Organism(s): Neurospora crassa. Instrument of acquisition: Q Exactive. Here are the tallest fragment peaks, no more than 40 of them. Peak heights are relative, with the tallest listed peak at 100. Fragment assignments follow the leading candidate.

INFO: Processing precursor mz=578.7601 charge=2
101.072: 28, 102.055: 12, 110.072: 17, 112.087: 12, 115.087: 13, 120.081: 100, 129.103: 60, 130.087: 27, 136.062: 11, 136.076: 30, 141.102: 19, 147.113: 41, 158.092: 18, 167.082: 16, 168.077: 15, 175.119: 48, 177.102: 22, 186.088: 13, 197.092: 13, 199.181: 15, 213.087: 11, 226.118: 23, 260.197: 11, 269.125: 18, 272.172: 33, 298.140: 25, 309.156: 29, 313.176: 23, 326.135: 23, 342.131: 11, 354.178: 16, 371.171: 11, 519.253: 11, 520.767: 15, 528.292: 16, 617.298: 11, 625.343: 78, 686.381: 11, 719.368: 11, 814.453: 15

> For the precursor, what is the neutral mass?
By the relation M = (m/z − 1.00728) × 2, M is 1155.506 Da.

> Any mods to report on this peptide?
Yes. To report: phosphorylation on S9.

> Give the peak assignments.
- y1 +R, 175.119
- y2 +S(ph), 342.131
- b2 +QG, 186.088
- y5-H3PO4, 528.292
- y6-H3PO4, 625.343
- y6-H3PO4^2+, 313.176
- b2-H2O, 168.077
- b3-H2O, 269.125
- a1, 101.072
- a2, 158.092
- immonium R-NH3, 112.087
- immonium F, 120.081

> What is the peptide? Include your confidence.
QGTFPGNLS(ph)R
Estimated confidence: 99%
Other possibilities: none

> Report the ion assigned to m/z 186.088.
At m/z 186.088 the ion is b2, which denotes the first 2 residues (QG), charge 1+.